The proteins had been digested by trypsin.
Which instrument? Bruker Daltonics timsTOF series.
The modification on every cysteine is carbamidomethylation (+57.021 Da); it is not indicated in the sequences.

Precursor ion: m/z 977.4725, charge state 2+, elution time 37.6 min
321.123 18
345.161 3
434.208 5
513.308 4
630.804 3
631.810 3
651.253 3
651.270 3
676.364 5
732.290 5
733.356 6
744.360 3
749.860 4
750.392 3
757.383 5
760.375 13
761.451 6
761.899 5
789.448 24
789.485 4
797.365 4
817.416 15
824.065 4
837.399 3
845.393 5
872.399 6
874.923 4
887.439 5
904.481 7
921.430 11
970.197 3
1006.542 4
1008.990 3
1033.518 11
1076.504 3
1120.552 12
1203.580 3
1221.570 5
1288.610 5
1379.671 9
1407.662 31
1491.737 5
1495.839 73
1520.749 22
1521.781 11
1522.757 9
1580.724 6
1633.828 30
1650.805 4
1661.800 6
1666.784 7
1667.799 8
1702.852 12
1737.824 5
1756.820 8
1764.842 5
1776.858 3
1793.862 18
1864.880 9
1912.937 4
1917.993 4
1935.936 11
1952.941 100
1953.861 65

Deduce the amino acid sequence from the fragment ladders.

Precursor m/z 977.4725, charge 2+, neutral mass 1952.930 Da.

The y ions, taken from the C-terminus, build up from water plus a proton (19.018):
y(n) 321.123: +302.105 = a gap of unknown composition
y(n) 434.208: +113.085 = L/I
y(n) 733.356: +299.148 = possibly L/I + W (order not shown)
y(n) 921.430: +188.074 = possibly G + M, or S + T (order not shown)
Whole peptide (MH+) minus the last y ion: 1032.51 = a gap of unknown composition

b ladder as read from the N-terminus, with a proton (1.007) as the base:
b(n) 513.308: +512.301 = a gap of unknown composition
b(n) 676.364: +163.056 = Y
b(n) 789.448: +113.084 = L/I
b(n) 904.481: +115.033 = D
b(n) 1033.518: +129.037 = E
b(n) 1120.552: +87.034 = S
b(n) 1407.662: +287.110 = possibly T + W (order not shown)
b(n) 1520.749: +113.087 = L/I
b(n) 1633.828: +113.079 = L/I
b(n) 1793.862: +160.034 = C(+57.02)
b(n) 1864.880: +71.018 = A
Step from the final b ion to the whole peptide (MH+ - H2O): 71.05 = A

Across the two ladders, b 1120.552 to the complement of y 733.356: 101.04 = T
Across the two ladders, b 1407.662 to the complement of y 733.356: 186.07 = possibly W, or A + D, or E + G (order not shown)

The steps fix <512.301>YLDEST<186.07>LLCAA, where a mass stands for residues that they leave open. Any L could be I.

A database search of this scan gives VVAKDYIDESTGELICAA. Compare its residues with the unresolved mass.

512.301 = VVAKD (calculated 512.296)
186.07 = GE (calculated 186.064)
The whole peptide comes to 1952.940 Da, against 1952.930 measured.

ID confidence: 99%
Interpreted peaks: [(321.12, "y3"), (345.16, "ICA internal"), (434.21, "y4"), (513.31, "b5"), (630.80, "b12-H2O 2+"), (676.36, "b6"), (733.36, "y7"), (761.45, "a7"), (789.45, "b7"), (817.42, "b15 2+"), (887.44, "b8-NH3"), (904.48, "b8"), (921.43, "y9"), (1033.52, "b9"), (1120.55, "b10"), (1203.58, "b11-H2O"), (1379.67, "a13"), (1407.66, "b13"), (1520.75, "b14"), (1633.83, "b15"), (1666.78, "y15-H2O"), (1667.80, "y15-H2O 13C"), (1737.82, "y16-H2O"), (1776.86, "b16-NH3"), (1793.86, "b16"), (1864.88, "b17")]